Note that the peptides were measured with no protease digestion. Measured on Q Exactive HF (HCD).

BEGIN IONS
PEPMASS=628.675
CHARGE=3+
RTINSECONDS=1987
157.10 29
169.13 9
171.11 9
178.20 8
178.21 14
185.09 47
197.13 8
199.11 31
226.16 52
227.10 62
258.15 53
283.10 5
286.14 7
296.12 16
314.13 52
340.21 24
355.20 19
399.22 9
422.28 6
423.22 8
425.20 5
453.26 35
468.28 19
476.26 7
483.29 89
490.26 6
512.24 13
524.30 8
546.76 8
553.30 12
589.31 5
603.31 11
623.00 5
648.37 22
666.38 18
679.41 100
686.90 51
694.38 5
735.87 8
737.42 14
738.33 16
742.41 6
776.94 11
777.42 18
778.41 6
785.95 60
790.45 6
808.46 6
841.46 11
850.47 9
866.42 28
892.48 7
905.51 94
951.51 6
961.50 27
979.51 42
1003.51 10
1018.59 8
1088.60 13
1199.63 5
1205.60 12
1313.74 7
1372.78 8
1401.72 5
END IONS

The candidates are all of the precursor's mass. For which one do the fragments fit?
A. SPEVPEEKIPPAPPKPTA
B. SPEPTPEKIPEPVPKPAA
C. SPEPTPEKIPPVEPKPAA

The answer is B. Matched fragment ions of the b and y series: 4 for A, 23 for B and 19 for C.

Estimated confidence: 99%
Labelled peaks: 679.41 -> y7 | 905.51 -> y9 | 483.29 -> y5 | 227.10 -> int(PE) | 785.95 -> y15^2 | 258.15 -> y3 | 314.13 -> b3 | 226.16 -> int(PK) | 686.90 -> y13^2 | 185.09 -> b2 | 979.51 -> b9 | 453.26 -> y9^2 | 199.11 -> int(PT) | 157.10 -> a2 | 866.42 -> b8 | 961.50 -> b9-H2O | 340.21 -> y7^2 | 648.37 -> int(PEPVPK) | 468.28 -> int(PEKI) | 355.20 -> int(PEK) | 666.38 -> int(PTPEKI) | 738.33 -> b7 | 296.12 -> b3-H2O | 737.42 -> y14^2 | 512.24 -> b5 | 1205.60 -> b11 | 553.30 -> int(PTPEK) | 841.46 -> y16-H2O^2 | 776.94 -> y15-H2O^2 | 603.31 -> b11^2 | 171.11 -> int(PT-CO) | 169.13 -> int(PV-CO) | 850.47 -> y16^2 | 197.13 -> int(PV) | 1372.78 -> y13 | 524.30 -> y15^3 | 1018.59 -> y10 | 423.22 -> int(PEPV) | 286.14 -> a3 | 490.26 -> b9^2 | 422.28 -> int(PVPK) | 808.46 -> y8 | 790.45 -> y8-H2O | 951.51 -> a9 | 425.20 -> b8-NH3^2 | 694.38 -> int(PEKIPE) | 623.00 -> p-NH3^3 | 1401.72 -> b13